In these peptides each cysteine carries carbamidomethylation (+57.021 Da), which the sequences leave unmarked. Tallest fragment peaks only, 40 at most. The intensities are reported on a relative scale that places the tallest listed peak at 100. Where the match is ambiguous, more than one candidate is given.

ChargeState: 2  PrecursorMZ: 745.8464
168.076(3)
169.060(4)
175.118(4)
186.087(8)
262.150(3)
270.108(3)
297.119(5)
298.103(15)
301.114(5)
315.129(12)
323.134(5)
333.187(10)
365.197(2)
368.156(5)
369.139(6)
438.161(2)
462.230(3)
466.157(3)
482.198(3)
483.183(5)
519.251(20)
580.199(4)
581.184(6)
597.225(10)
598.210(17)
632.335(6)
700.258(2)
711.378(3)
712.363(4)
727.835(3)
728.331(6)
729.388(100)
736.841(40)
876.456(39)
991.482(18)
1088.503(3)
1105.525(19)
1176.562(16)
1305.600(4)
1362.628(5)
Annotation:
729.388: y7
736.841: p-18(2+)
876.456: y8
519.251: y5
1105.525: y10
991.482: y9
598.210: b6-17
1176.562: y11
298.103: b3-17
315.129: b3
597.225: b6-18
333.187: y3
186.087: b2
369.139: b4-17
632.335: y6
483.183: b5-17
301.114: internal AND
368.156: b4-18
297.119: b3-18
1362.628: y13
1305.600: y12
169.060: b2-17
712.363: y7-17
175.118: y1
168.076: b2-18
711.378: y7-18
262.150: y2
462.230: y4
1088.503: y10-17
482.198: b5-18
365.197: y7(2+)
Rank 1: QGEANDFPIGEASR - 0.99
Modifications: none | Monoisotopic mass: 1489.6797 Da | Error: -1.0 ppm | Matched intensity: 92% | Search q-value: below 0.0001 | Precursor neutral mass: 1489.678 Da

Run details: Source species: Prevotella intermedia ATCC 25611 = DSM 20706. Conditions of this sample: strain: ATCC 25611. The peptides come from proteins digested with trypsin. Spectra were acquired on Orbitrap Fusion Lumos.